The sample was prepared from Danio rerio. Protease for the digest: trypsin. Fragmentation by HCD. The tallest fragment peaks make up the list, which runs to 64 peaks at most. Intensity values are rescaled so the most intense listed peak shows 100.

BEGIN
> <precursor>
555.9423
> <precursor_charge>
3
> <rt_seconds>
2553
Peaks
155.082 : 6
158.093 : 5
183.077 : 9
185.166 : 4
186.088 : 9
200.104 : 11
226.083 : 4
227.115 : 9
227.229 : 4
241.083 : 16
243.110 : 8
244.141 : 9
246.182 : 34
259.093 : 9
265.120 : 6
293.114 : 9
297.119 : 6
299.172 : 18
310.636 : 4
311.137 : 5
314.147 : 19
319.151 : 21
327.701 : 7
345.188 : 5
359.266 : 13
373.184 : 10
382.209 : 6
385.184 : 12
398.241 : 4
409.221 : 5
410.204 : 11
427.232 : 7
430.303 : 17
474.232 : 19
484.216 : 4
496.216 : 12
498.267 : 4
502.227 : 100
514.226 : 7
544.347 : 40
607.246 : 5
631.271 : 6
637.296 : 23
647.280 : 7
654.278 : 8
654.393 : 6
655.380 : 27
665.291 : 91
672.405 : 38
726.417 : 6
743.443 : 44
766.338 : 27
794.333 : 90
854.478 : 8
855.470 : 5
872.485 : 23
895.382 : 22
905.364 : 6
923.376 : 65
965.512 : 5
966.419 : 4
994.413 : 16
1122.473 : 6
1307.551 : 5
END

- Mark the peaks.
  {"246.18": "y2 +VK", "359.27": "y3 +I", "430.30": "y4 +A", "544.35": "y5 +N", "672.41": "y6 +Q", "743.44": "y7 +A", "872.49": "y8 +E", "244.14": "b2 +SR", "373.18": "b3 +E", "502.23": "b4 +E", "665.29": "b5 +Y", "794.33": "b6 +E", "923.38": "b7 +E", "994.41": "b8 +A", "1122.47": "b9 +Q", "1307.55": "b11 +NA", "654.28": "b11²⁺", "655.38": "y6-NH3", "726.42": "y7-NH3", "854.48": "y8-H2O", "227.12": "b2-NH3", "484.22": "b4-H2O", "647.28": "b5-H2O", "905.36": "b7-H2O", "345.19": "a3", "474.23": "a4", "637.30": "a5", "766.34": "a6", "895.38": "a7", "966.42": "a8", "158.09": "int. NA-CO", "186.09": "int. NA", "200.10": "int. AQ", "241.08": "int. EE-H2O", "243.11": "int. QN", "259.09": "int. EE", "265.12": "int. EY-CO", "293.11": "int. EY", "299.17": "int. NAI", "314.15": "int. AQN", "385.18": "int. AQNA", "398.24": "int. NAIV", "427.23": "int. QNAI"}

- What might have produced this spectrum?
  SREEYEEAQNAIVK (99%)

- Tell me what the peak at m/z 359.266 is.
  You are looking at y3 at m/z 359.266, which corresponds to the last 3 residues (IVK), charge 1+.

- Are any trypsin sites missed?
  Yes; the enzyme missed 1, after R2.

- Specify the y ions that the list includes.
  y2, y3, y4, y5, y6, y7 and y8.

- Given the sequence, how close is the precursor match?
  Computed m/z 555.9408, giving +2.7 ppm error.